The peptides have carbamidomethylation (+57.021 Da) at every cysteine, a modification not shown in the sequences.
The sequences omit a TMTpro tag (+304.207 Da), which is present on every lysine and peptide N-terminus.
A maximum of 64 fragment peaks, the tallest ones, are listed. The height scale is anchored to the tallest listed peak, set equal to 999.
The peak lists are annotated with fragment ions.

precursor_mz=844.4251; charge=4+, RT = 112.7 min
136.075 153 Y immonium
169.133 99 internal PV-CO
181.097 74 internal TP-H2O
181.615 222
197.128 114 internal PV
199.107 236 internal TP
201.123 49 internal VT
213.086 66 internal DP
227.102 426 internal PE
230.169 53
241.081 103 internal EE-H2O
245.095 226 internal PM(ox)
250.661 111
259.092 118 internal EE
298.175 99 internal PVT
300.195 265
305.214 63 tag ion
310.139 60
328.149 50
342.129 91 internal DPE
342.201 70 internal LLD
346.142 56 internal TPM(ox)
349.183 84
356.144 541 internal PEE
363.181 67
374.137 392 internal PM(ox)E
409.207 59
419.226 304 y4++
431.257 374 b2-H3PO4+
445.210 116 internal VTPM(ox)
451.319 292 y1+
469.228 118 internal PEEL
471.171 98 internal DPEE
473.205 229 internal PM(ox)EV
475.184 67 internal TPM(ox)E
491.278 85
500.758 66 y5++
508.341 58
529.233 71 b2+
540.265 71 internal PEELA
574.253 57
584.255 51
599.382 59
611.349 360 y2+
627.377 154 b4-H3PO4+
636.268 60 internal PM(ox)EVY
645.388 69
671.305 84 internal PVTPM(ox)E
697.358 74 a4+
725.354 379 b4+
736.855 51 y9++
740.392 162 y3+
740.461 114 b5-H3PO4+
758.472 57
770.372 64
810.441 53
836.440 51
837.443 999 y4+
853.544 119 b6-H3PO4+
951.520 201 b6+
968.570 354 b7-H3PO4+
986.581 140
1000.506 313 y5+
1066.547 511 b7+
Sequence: GS(ph)PVLLDPEELAPVTPM(ox)EVYPECK
Probability: 0.90
Mods: phosphorylation on S2 and oxidation on M17; Mass error: -0.3 ppm; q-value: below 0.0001; Source protein: Histone-lysine N-methyltransferase 2D (KMT2D, O14686); Protein positions: 1150-1173; Stretches of unproven order: G1-S2, P3-V4, P8-T15, P16-V19

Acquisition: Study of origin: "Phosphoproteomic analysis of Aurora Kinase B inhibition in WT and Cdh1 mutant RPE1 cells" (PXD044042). The analysed material came from Homo sapiens. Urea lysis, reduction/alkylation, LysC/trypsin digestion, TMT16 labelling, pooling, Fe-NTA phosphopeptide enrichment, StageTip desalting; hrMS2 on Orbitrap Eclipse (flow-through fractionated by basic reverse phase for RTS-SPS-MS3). Conditions of this sample: strain: RPE1; material: cells; tmt mix: wild type and Cdh1 mutant, barasertib and untreated. Digest: trypsin. Instrument = Orbitrap Eclipse; fragmentation = HCD.